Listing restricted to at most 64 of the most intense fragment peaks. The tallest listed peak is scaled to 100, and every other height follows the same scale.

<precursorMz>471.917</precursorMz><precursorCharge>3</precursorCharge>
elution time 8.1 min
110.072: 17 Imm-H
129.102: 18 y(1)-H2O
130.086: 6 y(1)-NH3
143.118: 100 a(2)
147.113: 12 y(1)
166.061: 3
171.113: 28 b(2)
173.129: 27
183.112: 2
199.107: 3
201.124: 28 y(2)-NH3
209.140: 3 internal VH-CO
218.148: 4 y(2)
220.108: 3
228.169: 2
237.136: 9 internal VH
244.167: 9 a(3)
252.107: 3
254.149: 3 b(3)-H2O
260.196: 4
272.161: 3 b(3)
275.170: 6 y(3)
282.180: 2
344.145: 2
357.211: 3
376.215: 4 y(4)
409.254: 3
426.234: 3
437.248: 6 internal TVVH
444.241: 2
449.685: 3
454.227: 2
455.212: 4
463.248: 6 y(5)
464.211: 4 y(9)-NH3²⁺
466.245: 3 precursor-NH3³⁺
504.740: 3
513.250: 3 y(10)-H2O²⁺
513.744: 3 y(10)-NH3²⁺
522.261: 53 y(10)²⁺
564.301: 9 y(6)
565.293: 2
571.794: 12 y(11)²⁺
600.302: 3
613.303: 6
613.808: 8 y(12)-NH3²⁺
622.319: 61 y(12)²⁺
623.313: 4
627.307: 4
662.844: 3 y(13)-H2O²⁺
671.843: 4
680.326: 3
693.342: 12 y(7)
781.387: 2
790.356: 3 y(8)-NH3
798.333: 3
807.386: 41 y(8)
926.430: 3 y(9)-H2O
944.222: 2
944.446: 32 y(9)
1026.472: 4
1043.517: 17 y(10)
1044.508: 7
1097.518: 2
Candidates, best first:
1. AVTVVHNETSTGAK [0.99]
Modified residues: none; Formula: C59H100N18O22; Explained intensity: 81%; Bond coverage: 12 of 13; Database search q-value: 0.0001; Protein: Aspartate aminotransferase (aspC, Q6M080); Position in protein: 135-148; Organism: Methanococcus maripaludis

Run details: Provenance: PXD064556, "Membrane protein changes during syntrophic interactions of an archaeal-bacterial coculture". Species in the dataset: Nitratidesulfovibrio vulgaris str. Hildenborough and Methanococcus maripaludis S2. Conditions of this sample: treatment: monoculture; material: whole cells; medium: CCMA medium, anaerobic, 37 °C; time: stationary phase. The digest was prepared with trypsin. Fragmentation: HCD; instrument: Orbitrap Exploris 480.